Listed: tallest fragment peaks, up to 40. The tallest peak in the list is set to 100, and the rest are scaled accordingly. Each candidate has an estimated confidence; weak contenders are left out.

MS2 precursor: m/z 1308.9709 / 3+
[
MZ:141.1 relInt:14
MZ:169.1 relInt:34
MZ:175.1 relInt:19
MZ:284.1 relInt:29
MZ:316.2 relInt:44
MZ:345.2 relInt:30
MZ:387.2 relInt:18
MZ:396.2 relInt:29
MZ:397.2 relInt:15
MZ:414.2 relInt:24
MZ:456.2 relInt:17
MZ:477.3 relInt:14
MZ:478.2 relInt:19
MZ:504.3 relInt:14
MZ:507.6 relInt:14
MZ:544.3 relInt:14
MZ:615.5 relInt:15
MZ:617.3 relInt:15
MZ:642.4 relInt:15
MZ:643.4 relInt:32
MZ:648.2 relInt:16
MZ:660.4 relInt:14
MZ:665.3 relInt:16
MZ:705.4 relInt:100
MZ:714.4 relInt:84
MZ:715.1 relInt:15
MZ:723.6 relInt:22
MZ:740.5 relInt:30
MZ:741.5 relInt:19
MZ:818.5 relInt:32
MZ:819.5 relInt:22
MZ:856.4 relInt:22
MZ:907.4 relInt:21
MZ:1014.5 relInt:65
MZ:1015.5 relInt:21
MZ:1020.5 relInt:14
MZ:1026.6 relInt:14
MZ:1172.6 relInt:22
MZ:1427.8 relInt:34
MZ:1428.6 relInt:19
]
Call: QIVGDM[Oxidation]PVYLTFDIDC[Carbamidomethyl]LDPAFAPGTGTPVIGGLTSDR - strong
Chemical formula: C174H270N42O57S2; Precursor mass error: -1.3 ppm; Explained intensity: 54%; Bond coverage: 11 of 36; Neutral mass: 3923.891 Da; Residues whose order the peaks leave open: Q1-M6, P7-V8, Y9-T11, F12-D18, P19-A22, P23-T25, G26-T27, P28-V29, G31-L33, T34-D36
Matched peaks: y1 = 175.1 | y4 = 478.2 | b11^2 = 617.3 | b6-H2O = 642.4 | b6-NH3 = 643.4 | b6 = 660.4 | y7 = 705.4 | y15^2 = 714.4 | y8 = 818.5 | y8 M+1 = 819.5 | b8 = 856.4 | y19^2 = 907.4 | y10 = 1014.5 | y10 M+1 = 1015.5 | y12 = 1172.6 | y15 = 1427.8 | y15 M+1 = 1428.6

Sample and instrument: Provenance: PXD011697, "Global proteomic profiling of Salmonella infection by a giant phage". Digested with trypsin. MS instrument: Orbitrap Fusion Lumos. Fragments were measured at unit resolution, so match them within 0.5 m/z.